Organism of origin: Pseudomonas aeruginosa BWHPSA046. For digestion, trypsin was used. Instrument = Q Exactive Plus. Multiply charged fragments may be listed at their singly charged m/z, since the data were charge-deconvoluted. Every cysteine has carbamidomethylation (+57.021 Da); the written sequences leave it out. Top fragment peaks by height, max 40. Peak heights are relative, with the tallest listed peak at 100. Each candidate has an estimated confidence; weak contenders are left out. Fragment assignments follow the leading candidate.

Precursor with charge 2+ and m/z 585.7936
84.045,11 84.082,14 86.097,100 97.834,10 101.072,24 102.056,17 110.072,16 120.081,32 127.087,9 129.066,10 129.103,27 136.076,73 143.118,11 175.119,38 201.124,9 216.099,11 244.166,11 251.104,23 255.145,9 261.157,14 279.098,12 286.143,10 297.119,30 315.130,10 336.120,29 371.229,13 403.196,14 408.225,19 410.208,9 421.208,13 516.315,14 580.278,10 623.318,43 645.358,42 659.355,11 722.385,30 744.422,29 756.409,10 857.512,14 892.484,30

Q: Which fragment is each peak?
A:
- 261.157: y3
- 408.225: y4
- 623.318: y6
- 722.385: y7
- 892.484: y9
- 279.098: b2
- 336.120: b3
- 129.103: y1-H2O
- 251.104: a2
- 216.099: internal SQ
- 286.143: internal DGL
- 84.045: immonium Q-NH3
- 84.082: immonium K-NH3
- 86.097: immonium L/I
- 101.072: immonium Q
- 120.081: immonium F
- 136.076: immonium Y

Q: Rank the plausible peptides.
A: YDGLVSQFGGK
Match confidence: confident